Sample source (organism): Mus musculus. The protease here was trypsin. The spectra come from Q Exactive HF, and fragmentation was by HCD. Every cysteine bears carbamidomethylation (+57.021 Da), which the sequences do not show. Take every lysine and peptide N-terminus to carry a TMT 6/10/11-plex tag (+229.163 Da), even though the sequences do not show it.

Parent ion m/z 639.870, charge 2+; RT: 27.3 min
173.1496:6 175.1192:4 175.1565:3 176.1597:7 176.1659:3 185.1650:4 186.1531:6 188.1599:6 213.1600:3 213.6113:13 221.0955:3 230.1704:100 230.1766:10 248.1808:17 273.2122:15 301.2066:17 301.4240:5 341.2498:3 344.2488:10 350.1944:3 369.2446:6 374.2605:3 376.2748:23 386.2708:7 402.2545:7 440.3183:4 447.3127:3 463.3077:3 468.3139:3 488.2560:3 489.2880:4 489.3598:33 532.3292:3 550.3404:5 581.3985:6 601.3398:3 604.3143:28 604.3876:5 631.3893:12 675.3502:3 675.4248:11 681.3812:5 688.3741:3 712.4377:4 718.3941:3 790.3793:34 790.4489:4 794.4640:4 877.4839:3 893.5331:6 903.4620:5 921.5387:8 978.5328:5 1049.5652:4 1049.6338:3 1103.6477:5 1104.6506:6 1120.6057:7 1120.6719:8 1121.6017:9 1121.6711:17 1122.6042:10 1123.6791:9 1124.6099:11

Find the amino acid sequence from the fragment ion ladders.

Precursor (2+) at m/z 639.870: neutral mass 1277.725 Da.

In the y series, reading runs from the C-terminus and begins at water plus a proton (19.018):
y1 376.2748: +357.2570 = K(+229.16)
y2 489.3598: +113.0850 = L/I
y3 604.3876: +115.0278 = D
y4 675.4248: +71.0372 = A
y5 790.4489: +115.0241 = D
y6 877.4839: +87.0350 = S
y7 978.5328: +101.0489 = T
Taking the last y ion from MH+ leaves 300.20 = A with the terminal +229.16

Start at 1.007 (a proton) and follow the b series from the N-terminus:
b1 301.2066: +300.1993 = A with the terminal +229.16
b2 402.2545: +101.0479 = T
b3 489.2880: +87.0335 = S
b4 604.3143: +115.0263 = D
b5 675.3502: +71.0359 = A
b6 790.3793: +115.0291 = D
b7 903.4620: +113.0827 = L/I
The last b ion falls 357.26 short of MH+ minus water, which corresponds to K(+229.16)

matched_peptide = ATSDADLK; calculated_mass = 1277.723 Da. Caveat: nothing in these steps tells L from I.

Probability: 99%
Fragment assignments:
- cleaved tag, 230.1704
- a1, 273.2122
- b1, 301.2066
- a2, 374.2605
- y1, 376.2748
- b2, 402.2545
- b3, 489.2880
- y2, 489.3598
- b4, 604.3143
- y3, 604.3876
- b5, 675.3502
- y4, 675.4248
- b6, 790.3793
- y5, 790.4489
- y6, 877.4839
- b7, 903.4620
- y7, 978.5328
Likely co-fragmented peptide: RVLMSSK (2+), giving y2 463.3077, y3 550.3404, y4 681.3812, y5 794.4640, y6 893.5331